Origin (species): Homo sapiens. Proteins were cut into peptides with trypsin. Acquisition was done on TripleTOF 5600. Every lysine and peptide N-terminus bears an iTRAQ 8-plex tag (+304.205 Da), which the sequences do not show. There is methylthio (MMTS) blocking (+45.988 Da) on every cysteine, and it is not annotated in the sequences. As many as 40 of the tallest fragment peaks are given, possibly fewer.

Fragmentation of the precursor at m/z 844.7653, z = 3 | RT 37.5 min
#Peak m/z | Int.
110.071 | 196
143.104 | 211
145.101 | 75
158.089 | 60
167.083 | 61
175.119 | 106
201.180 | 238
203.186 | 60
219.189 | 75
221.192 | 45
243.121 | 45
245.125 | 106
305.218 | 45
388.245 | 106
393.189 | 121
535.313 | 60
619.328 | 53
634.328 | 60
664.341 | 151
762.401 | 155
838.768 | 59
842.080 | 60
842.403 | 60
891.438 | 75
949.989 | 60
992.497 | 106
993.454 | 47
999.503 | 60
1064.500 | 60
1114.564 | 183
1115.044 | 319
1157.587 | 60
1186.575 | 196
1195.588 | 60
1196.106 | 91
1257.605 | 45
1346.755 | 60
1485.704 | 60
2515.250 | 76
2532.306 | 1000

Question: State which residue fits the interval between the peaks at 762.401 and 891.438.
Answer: Taking the difference yields 129.037, in agreement with glutamate (E), residue mass 129.043.

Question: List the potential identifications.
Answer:
1. TEELNREVAGHTEQLQMSR (99%)

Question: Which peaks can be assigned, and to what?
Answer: imm. H at 110.071; y10 at 1186.575; y6 at 762.401; b3 at 664.341; y3 at 393.189; y1 at 175.119; y2-NH3 at 245.125; y8 at 992.497; y7 at 891.438; b2 at 535.313; y5 at 634.328; b14 2+ at 949.989; y17 2+ at 999.503; y13 at 1485.704; precursor-H2O 3+ at 838.768; y11 at 1257.605

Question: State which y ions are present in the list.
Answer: y1, y3, y5, y6, y7, y8, y10, y11, y13 and y17.